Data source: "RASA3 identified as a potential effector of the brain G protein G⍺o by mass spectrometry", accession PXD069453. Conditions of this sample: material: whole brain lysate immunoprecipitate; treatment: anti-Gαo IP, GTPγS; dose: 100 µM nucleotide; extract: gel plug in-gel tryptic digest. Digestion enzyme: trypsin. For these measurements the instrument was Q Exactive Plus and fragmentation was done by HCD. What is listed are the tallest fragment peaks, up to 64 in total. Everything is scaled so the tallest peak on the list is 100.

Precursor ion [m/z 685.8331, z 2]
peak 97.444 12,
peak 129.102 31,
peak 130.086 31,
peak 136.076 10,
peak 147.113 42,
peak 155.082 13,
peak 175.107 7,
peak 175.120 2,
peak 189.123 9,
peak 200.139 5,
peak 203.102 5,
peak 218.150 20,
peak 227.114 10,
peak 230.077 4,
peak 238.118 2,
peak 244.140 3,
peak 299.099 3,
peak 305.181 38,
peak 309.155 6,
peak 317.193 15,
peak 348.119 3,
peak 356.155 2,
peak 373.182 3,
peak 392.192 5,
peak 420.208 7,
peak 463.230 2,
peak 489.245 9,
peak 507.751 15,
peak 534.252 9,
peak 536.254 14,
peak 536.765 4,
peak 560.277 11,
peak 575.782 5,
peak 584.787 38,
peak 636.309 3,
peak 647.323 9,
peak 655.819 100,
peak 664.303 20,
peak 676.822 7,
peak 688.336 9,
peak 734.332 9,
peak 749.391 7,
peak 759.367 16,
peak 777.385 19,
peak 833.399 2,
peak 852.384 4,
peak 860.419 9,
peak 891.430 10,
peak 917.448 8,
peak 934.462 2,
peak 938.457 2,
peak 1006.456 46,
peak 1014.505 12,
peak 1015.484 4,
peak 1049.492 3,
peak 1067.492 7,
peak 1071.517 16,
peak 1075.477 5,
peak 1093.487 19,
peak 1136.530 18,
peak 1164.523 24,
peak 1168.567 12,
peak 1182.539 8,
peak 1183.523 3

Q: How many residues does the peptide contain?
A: A total of 15 residues.

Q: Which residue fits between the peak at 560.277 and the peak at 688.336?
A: The difference is 128.059, which corresponds to glutamine (Q), residue mass 128.059.

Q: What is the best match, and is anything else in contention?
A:
- TTPGPGTAQAGDAAR (0.90)

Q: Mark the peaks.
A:
m/z 175.11: a2
m/z 175.12: y1
m/z 203.10: b2
m/z 309.16: internal-PGPG
m/z 317.19: y3
m/z 489.25: y5
m/z 507.75: y11++
m/z 560.28: y6
m/z 575.78: y13-H2O++
m/z 584.79: y13++
m/z 688.34: y7
m/z 759.37: y8
m/z 860.42: y9
m/z 917.45: y10
m/z 1014.51: y11
m/z 1071.52: y12
m/z 1168.57: y13

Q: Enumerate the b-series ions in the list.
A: b2.

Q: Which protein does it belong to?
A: Synaptogyrin-3 (Syngr3, Q8R191), residues 133 to 147.

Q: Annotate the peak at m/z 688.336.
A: The ion observed at m/z 688.336 is y7. It represents the last 7 residues (QAGDAAR), charge 1+.

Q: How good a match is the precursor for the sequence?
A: -5.1 ppm, based on a calculated m/z of 685.8366.